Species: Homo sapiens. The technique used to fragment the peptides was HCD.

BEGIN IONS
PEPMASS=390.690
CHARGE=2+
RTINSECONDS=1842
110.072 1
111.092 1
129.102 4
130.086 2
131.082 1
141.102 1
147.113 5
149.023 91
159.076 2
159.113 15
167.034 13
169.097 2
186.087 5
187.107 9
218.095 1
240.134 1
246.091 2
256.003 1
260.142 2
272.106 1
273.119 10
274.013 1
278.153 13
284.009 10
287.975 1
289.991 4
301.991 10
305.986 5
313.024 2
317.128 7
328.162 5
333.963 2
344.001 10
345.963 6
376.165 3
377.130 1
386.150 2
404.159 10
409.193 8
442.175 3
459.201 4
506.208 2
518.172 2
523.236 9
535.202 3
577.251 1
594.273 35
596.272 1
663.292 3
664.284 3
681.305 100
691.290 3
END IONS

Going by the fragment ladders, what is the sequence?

The precursor is at m/z 390.690, its charge is 2+, and its neutral mass is 779.365 Da.

Series: y; read from: C-terminus; start: water plus a proton (19.018):
y1 147.113: +128.095 = K
y2 278.153: +131.040 = M
y3 409.193: +131.040 = M
y4 523.236: +114.043 = N
y5 594.273: +71.037 = A
y6 681.305: +87.032 = S
What is left from the last y ion to MH+: 99.07 = V

We match the spectrum to VSANMMK, calculated mass 779.367 Da.

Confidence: almost certain, 99%
Identified fragments:
129.102 → y1-H2O
130.086 → y1-NH3
131.082 → SA-CO internal
147.113 → y1
159.076 → SA internal
159.113 → a2
169.097 → b2-H2O
186.087 → AN internal
187.107 → b2
218.095 → NM-CO internal
240.134 → b3-H2O
246.091 → NM internal
260.142 → y2-H2O
273.119 → SAN internal
278.153 → y2
317.128 → ANM internal
377.130 → NMM internal
404.159 → SANM internal
409.193 → y3
506.208 → y4-NH3
523.236 → y4
577.251 → y5-NH3
594.273 → y5
663.292 → y6-H2O
664.284 → y6-NH3
681.305 → y6